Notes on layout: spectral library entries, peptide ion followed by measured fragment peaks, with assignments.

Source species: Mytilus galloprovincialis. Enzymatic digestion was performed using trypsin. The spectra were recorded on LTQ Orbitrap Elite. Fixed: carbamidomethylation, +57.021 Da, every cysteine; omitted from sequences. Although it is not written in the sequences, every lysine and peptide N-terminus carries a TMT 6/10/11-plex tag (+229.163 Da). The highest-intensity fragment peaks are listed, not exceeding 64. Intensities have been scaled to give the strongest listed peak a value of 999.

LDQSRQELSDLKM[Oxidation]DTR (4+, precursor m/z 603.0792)
101.072 31 imm(Q)
110.072 169
112.088 32 imm(R-NH3)
120.082 43
136.077 67
173.151 58
175.121 172 y1
183.150 42
186.155 52
188.161 45
199.157 29
230.172 620 whole tag
248.182 483
251.249 732
253.256 854
255.250 999
255.263 732
257.257 361
257.270 315
259.143 64 y2-NH3
259.264 316
261.270 483
273.215 51
276.168 703 y2
301.246 105
311.241 42
315.179 51
315.262 65 a1
343.256 85 b1
344.215 65
345.191 50
365.241 272
376.278 244
415.243 45 b5^2
458.284 179 b2
459.770 45
489.363 44
491.284 94
512.770 32
529.795 36
543.796 38 b7^2
558.353 29 a3
586.342 59 b3
587.332 49
601.391 186
669.417 47
673.373 34 b4
690.714 65
694.887 48
730.392 30
731.396 69
826.001 48
863.434 31
863.988 41
890.542 39
958.511 45
1069.548 30 b7-NH3
1175.621 29
1228.787 108
1401.721 243 b10
1599.848 30
1749.126 30
1791.543 36
1818.612 37
Conf.: 99%

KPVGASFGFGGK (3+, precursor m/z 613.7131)
110.072 77
120.081 204 imm(F)
136.076 28
159.093 29
169.135 40
173.151 46
177.103 32
186.154 36
199.182 134
207.114 32
227.177 46
230.172 703 whole tag
247.198 45
248.182 281
251.249 465
253.256 999
254.151 31 int PVG
255.250 580
255.263 661
257.257 578
259.263 513
259.276 242
261.270 544
272.126 37
273.214 28
286.142 80
294.220 49 b1^2
301.210 45
351.314 37
357.215 38
375.314 45
376.278 158 y1
399.225 33
414.294 109
430.309 45
432.313 27
433.307 84
473.331 220
490.322 230 y3
527.378 106
539.343 49
559.436 201 a1
560.365 46
586.417 40
587.431 167 b1
617.386 146
637.392 71 y4
649.388 27
694.413 210 y5
730.469 94
755.557 105 a3
783.551 58 b3
840.572 93 b4
841.486 63 y6
842.997 33
883.617 100 a5
911.608 93 b5
970.644 95 a6
998.638 145 b6
1001.579 36
1056.573 55 y9
1117.713 43
1202.725 75 b8
1252.696 102 y11
Conf.: 99%

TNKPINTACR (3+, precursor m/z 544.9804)
110.071 36
116.070 35
133.043 81 imm(C(cam))
158.092 51 y1-NH3
173.150 40
175.119 201 y1
183.150 43
186.153 43
198.087 30
216.098 46
230.170 432 whole tag
248.181 61
251.248 701
253.254 651
255.249 999
255.261 628
257.255 454
259.262 309
259.274 532
303.223 57 a1
311.238 36
318.123 119 y2-NH3
325.186 30
331.219 56 b1
335.149 49 y2
387.766 64
389.160 38 y3-NH3
400.275 40
406.187 37 y3
417.266 32 a2
462.287 74
506.831 47 b5^2
507.235 50 y4
600.379 55
604.250 45 y5-NH3
619.407 44
621.276 107 y5
647.402 74
731.394 31
740.409 56
787.390 29
802.520 189 b3
814.387 49 y7-NH3
831.416 373 y7
931.473 36
933.475 34
969.564 43
1118.404 29
1126.697 167 b6
1144.570 29
1197.864 32
1206.617 47
1240.752 31
1299.656 40
1316.664 44
1318.671 114
1322.695 161
1323.682 149
1325.678 57
1334.660 34
1369.898 31
1475.796 153
1477.807 281
1508.460 40
Conf.: 99%

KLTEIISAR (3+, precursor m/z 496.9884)
110.071 74
112.087 36 imm(R-NH3)
116.070 34
120.081 50
158.092 88 y1-NH3
173.150 35
175.119 255 y1
186.152 27
188.160 31
229.129 49 y2-NH3
230.170 366 whole tag
246.156 27 y2
247.197 34
248.181 50
251.247 530
253.242 458
253.254 999
255.248 469
255.261 448
257.255 689
259.262 641
259.274 255
261.268 704
316.161 54 y3-NH3
333.188 77 y3
344.182 37 int LTE
376.276 48
429.303 32
433.308 41
446.272 112 y4
473.329 93
559.357 112 y5
559.433 112 a1
587.430 87 b1
666.417 47
668.423 30
672.515 71 a2
688.400 75 y6
700.508 47 b2
701.440 27
772.475 37
776.484 41
789.448 102 y7
801.560 72 b3
859.603 46
885.552 44
902.531 103 y8
902.607 191 a4
930.603 500 b4
1015.690 101 a5
1043.684 179 b5
1103.651 30
1156.773 31 b6
1162.682 30
1172.693 161
1174.702 155
1178.719 77
1180.711 177
1243.795 49 b7
1245.787 54
1330.823 133
1332.829 225
1334.834 96
1488.951 128 p
Conf.: 99%